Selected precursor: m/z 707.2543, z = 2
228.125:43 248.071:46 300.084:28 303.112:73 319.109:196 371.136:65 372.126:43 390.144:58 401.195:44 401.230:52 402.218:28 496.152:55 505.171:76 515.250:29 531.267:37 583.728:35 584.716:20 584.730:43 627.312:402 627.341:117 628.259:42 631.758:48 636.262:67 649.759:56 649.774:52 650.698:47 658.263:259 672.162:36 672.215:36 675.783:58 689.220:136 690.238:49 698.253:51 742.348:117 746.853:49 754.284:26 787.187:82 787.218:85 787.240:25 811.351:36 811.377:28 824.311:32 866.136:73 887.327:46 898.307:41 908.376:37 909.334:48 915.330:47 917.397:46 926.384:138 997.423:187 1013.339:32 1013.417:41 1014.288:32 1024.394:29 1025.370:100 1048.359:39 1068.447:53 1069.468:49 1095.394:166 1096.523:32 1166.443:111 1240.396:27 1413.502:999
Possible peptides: {"SC[+57.0215]AADS[+79.9663]DPEPER": 0.99}
Modified residues: carbamidomethylation on C2 and phosphorylation on S6
Calculated monoisotopic mass: 1412.4915 Da
Mass error: +1.8 ppm
Share of listed intensity explained: 63%
Cleavages seen: 6 of 11
From protein: T-box transcription factor TBX2 (TBX2, Q13207)
Residues: 355-366
Protein's organism: Homo sapiens
Neutral mass: 1412.494 Da
Residues whose order the peaks leave open: S1-C2, P8-R12
Peaks accounted for:
228.125 43 unknown
248.071 46 b_2
300.084 28 unknown
303.112 73 int(C[+57.0215]AA)
319.109 196 b_3
371.136 65 unknown
372.126 43 unknown
390.144 58 b_4
401.195 44 unknown
401.230 52 unknown
402.218 28 unknown
496.152 55 unknown
505.171 76 b_5
515.250 29 unknown
531.267 37 unknown
583.728 35 y_10^2+
584.716 20 unknown
584.730 43 unknown
627.312 402 y_5
627.341 117 unknown
628.259 42 unknown
631.758 48 unknown
636.262 67 unknown
649.759 56 unknown
649.774 52 unknown
650.698 47 unknown
658.263 259 precursor-H3PO4^2+
672.162 36 b_6
672.215 36 unknown
675.783 58 unknown
689.220 136 b_7-H3PO4
690.238 49 unknown
698.253 51 precursor-H2O^2+
742.348 117 y_6
746.853 49 unknown
754.284 26 unknown
787.187 82 b_7
787.218 85 unknown
787.240 25 unknown
811.351 36 y_7-H3PO4
811.377 28 unknown
824.311 32 unknown
866.136 73 unknown
887.327 46 unknown
898.307 41 unknown
908.376 37 unknown
909.334 48 y_7
915.330 47 b_9-H3PO4
917.397 46 unknown
926.384 138 y_8-H3PO4
997.423 187 y_9-H3PO4
1013.339 32 unknown
1013.417 41 unknown
1014.288 32 unknown
1024.394 29 unknown
1025.370 100 unknown
1048.359 39 unknown
1068.447 53 y_10-H3PO4
1069.468 49 unknown
1095.394 166 y_9
1096.523 32 unknown
1166.443 111 y_10
1240.396 27 unknown
1413.502 999 precursor

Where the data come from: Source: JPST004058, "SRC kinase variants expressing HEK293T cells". The analysed material came from Homo sapiens. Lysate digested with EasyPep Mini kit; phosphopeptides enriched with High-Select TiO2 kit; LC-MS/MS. The sample: strain: HEK293T; material: cell lysate; extract: TiO2 phosphopeptide enrichment. Protein cleavage by trypsin.